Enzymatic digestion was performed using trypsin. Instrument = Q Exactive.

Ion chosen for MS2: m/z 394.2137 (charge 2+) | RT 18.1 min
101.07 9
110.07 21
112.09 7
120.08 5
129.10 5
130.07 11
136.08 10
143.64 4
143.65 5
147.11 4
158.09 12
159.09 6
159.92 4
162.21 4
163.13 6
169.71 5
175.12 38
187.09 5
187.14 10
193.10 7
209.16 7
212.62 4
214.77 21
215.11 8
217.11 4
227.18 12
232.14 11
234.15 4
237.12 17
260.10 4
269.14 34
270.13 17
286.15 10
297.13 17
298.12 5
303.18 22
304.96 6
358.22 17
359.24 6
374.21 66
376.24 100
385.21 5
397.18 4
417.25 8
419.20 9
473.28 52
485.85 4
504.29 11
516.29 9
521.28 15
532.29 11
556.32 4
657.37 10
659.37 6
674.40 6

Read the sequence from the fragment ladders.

Since the precursor at m/z 394.2137 has charge 2+, its neutral mass is 786.413 Da.

y series, reading in from the C-terminus, initial value water plus a proton (19.018):
y1 175.12: +156.10 = R
y2 232.14: +57.02 = G
y3 303.18: +71.04 = A
y4 374.21: +71.03 = A
y5 473.28: +99.07 = V
y6 659.37: +186.09 = W
Last y -> MH+ (whole peptide): 128.05 = Q

Match: QWVAAGR, calculated mass 786.414 Da.

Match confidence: firm, 99%
Peak identities: {"a1": 101.07, "immonium R-NH3": 112.09, "y1-NH3": 158.09, "immonium W": 159.09, "y1": 175.12, "y2-NH3": 215.11, "y2": 232.14, "y3-NH3": 286.15, "b2-H2O": 297.13, "b2-NH3": 298.12, "y3": 303.18, "y4": 374.21, "precursor-H2O^2+": 385.21, "b3-NH3": 397.18, "y5": 473.28, "y6": 659.37}